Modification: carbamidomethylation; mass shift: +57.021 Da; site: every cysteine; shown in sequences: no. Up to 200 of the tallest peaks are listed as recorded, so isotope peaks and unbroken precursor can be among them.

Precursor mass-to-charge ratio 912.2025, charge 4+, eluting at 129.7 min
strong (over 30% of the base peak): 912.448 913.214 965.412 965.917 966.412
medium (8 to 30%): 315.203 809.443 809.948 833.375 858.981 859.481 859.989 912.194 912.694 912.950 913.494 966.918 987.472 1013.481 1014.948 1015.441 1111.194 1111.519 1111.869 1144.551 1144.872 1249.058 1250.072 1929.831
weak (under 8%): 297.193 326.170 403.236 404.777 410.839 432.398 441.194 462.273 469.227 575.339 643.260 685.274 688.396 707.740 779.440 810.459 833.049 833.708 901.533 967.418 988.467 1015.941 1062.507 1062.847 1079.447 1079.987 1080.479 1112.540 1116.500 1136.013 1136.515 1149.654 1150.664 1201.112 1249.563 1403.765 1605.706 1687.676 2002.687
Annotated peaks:
b3-H2O+: 297.193
b3+: 315.203
internal-EVP: 326.170
b4+: 462.273
internal-EPEI: 469.227
b10++: 575.339
b12++: 688.396
b7+: 779.440
b14++: 809.443
b14++ isotope: 809.948
y22+++: 833.049
b15++: 858.981
b15++ isotope: 859.481
b15++ 2nd isotope: 859.989
p++++: 912.194
p++++ isotope: 912.448
p++++ 2nd isotope: 912.694
p++++ 3rd isotope: 912.950
y17++: 965.412
y17++ isotope: 965.917
y17++ 2nd isotope: 966.412
y17++ 3rd isotope: 966.918
y9+: 987.472
y9+ isotope: 988.467
y18++: 1014.948
y18++ isotope: 1015.441
y18++ 2nd isotope: 1015.941
y29+++: 1111.194
y29+++ isotope: 1111.519
y10+: 1116.500
y20++: 1136.013
y20++ isotope: 1136.515
b10+: 1149.654
b10+ isotope: 1150.664
b21++: 1201.112
y22++: 1249.058
y22++ isotope: 1249.563
y22++ 2nd isotope: 1250.072
y17+: 1929.831
Candidate sequences:
1) SKVFFGLLKEPEIEVPLDDEDEEGENEEGKPK	high, 90%
Mods: none; Error: +5.1 ppm; Cleavages seen: 10 of 31; From protein: Transcription initiation factor TFIID subunit 5 (TAF5, Q15542); Residues: 370-401

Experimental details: Source species: Homo sapiens. The digestion used trypsin. For these spectra the fragmentation method was HCD.